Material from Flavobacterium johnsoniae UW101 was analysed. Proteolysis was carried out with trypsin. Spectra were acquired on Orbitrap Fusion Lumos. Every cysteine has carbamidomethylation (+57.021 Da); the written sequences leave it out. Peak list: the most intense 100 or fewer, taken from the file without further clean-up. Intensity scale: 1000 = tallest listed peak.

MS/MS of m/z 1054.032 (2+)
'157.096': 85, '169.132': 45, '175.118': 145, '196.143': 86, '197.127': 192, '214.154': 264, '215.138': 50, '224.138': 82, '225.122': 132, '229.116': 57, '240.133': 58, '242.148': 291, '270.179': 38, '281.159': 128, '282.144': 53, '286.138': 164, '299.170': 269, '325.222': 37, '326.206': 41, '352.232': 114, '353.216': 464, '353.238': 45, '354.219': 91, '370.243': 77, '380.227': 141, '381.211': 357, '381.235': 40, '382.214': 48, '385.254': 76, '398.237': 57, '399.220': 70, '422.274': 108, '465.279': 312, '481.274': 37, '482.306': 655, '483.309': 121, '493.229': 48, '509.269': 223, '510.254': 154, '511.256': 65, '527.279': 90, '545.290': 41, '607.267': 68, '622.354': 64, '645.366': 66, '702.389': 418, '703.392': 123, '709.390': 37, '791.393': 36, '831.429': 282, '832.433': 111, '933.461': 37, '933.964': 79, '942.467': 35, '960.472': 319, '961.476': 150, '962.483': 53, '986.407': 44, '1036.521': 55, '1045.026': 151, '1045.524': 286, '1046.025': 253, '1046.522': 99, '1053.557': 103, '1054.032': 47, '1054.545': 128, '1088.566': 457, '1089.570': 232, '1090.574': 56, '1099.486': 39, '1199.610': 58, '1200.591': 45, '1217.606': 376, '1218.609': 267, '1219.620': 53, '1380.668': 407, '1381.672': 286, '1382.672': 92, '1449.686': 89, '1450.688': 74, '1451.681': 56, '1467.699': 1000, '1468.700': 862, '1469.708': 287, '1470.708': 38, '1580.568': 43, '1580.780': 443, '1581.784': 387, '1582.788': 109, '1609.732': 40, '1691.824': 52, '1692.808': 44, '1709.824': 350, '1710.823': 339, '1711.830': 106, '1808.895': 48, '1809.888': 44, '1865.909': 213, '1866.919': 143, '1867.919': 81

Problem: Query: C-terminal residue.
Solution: Arginine, symbol R.

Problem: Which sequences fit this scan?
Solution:
* QLGVEISYEKEEGYPPIR (prob. 0.99)

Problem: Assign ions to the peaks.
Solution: int. GV 157.10 | y1 175.12 | a2 214.15 | b2-H2O 224.14 | b2-NH3 225.12 | int. VE 229.12 | b2 242.15 | int. LGV 270.18 | b3-H2O 281.16 | b3-NH3 282.14 | int. GVE 286.14 | b3 299.17 | a4 370.24 | b4-H2O 380.23 | b4-NH3 381.21 | b4-NH3 isotope 382.21 | y3 385.25 | b4 398.24 | int. LGVE 399.22 | y4-NH3 465.28 | y4 482.31 | y4 isotope 483.31 | int. EISY 493.23 | b5-H2O 509.27 | b5-NH3 510.25 | b5-NH3 isotope 511.26 | b5 527.28 | b6-H2O 622.35 | y5 645.37 | y6 702.39 | y6 isotope 703.39 | y7 831.43 | y7 isotope 832.43 | y16^2 933.46 | y16^2 isotope 933.96 | y8-H2O 942.47 | y8 960.47 | y8 isotope 961.48 | y8 2nd isotope 962.48 | p-H2O^2 1045.03 | p-NH3^2 1045.52 | p-NH3^2 isotope 1046.03 | p-NH3^2 2nd isotope 1046.52 | p^2 1054.03 | y9 1088.57 | y9 isotope 1089.57 | y9 2nd isotope 1090.57 | y10-NH3 1200.59 | y10 1217.61 | y10 isotope 1218.61 | y10 2nd isotope 1219.62 | y11 1380.67 | y11 isotope 1381.67 | y11 2nd isotope 1382.67 | y12-H2O 1449.69 | y12-H2O isotope 1450.69 | y12-H2O 2nd isotope 1451.68 | y12 1467.70 | y12 isotope 1468.70 | y12 2nd isotope 1469.71 | y12 3rd isotope 1470.71 | y13 1580.78 | y13 isotope 1581.78 | y13 2nd isotope 1582.79 | y14-H2O 1691.82 | y14 1709.82 | y14 isotope 1710.82 | y14 2nd isotope 1711.83 | y15 1808.90 | y15 isotope 1809.89 | y16 1865.91 | y16 isotope 1866.92 | y16 2nd isotope 1867.92

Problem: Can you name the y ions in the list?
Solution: y1, y3, y4, y5, y6, y7, y8, y9, y10, y11, y12, y13, y14, y15 and y16.

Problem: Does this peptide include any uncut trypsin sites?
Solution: The peptide has 1, after K10.